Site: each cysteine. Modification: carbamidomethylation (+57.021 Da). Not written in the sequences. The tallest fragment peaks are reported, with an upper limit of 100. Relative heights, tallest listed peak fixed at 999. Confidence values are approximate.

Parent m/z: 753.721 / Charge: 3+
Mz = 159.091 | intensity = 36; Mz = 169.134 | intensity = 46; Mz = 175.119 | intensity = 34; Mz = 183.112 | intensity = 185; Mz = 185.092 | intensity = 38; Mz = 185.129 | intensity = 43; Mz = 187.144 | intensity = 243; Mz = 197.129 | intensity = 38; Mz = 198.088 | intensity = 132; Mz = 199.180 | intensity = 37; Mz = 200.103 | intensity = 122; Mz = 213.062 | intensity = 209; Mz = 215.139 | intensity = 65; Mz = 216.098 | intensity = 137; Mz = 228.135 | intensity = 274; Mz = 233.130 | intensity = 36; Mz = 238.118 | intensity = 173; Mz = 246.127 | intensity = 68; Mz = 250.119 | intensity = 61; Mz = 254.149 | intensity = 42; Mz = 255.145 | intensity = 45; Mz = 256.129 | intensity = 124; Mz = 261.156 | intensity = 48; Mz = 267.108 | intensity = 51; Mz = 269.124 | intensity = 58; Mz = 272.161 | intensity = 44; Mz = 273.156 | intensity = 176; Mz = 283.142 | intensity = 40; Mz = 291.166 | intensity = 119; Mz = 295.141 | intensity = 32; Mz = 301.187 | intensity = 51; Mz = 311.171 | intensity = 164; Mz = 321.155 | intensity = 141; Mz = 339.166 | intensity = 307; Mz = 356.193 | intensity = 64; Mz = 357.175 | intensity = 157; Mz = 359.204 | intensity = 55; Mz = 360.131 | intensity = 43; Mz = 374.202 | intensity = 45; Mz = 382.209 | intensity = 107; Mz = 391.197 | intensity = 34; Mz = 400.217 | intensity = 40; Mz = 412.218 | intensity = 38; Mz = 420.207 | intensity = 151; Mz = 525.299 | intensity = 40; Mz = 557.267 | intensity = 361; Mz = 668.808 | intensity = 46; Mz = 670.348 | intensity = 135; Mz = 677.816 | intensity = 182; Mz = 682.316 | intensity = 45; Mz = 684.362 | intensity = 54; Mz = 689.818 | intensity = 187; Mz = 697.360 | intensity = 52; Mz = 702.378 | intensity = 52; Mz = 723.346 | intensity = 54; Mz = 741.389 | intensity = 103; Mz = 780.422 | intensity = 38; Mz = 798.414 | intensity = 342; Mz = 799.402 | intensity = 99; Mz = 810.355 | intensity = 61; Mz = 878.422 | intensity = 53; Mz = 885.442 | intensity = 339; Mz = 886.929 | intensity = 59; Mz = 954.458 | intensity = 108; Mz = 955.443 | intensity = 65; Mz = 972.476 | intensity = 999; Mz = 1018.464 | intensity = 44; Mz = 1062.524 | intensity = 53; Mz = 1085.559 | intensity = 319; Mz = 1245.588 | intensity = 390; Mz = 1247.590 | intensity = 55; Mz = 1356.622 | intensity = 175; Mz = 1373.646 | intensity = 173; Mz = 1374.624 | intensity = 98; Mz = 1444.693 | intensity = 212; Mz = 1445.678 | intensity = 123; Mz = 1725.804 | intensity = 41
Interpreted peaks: [(185.129, "internal LA"), (187.144, "internal TL-CO"), (197.129, "internal TL-H2O"), (198.088, "internal GGT-H2O"), (200.103, "internal AQ"), (215.139, "internal TL"), (216.098, "internal GGT"), (228.135, "internal LGG"), (254.149, "internal TLG-H2O"), (255.145, "b2-H2O"), (256.129, "b2-NH3"), (267.108, "internal HE"), (272.161, "internal TLG"), (273.156, "b2"), (291.166, "y3"), (356.193, "b3-H2O"), (357.175, "b3-NH3"), (360.131, "internal AQC"), (374.202, "b3"), (391.197, "y8-NH3++"), (420.207, "y4"), (557.267, "y5"), (670.348, "y6"), (684.362, "b7-H2O"), (702.378, "b7"), (741.389, "y7"), (798.414, "y8"), (878.422, "y18-NH3++"), (885.442, "y9"), (886.929, "y18++"), (954.458, "y10-H2O"), (955.443, "y10-NH3"), (972.476, "y10"), (1085.559, "y11"), (1245.588, "y12"), (1356.622, "y13-NH3"), (1373.646, "y13"), (1444.693, "y14")]
Peptide call: K(+43.01)TTLGGTLAQCISSGALHEGSK
Confidence: 0.70
Could also be: (+43.01)-KTTLGGTLAQCISSGALHEGSK (prob. 0.20)
The doubt is over which residue is modified.
Protein: Arginine kinase (DPMN_045310, A0A9D4I1A3)
Protein positions: 90-111
Organism: Dreissena polymorpha
Neutral mass: 2258.141 Da

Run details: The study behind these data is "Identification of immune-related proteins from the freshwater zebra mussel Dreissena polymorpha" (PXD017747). The biological material was derived from Dreissena polymorpha. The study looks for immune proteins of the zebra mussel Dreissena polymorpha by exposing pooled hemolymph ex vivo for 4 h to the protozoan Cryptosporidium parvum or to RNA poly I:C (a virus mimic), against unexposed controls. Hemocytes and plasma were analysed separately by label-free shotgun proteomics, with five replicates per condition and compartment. The digestion used trypsin. Spectra were acquired on Q Exactive HF.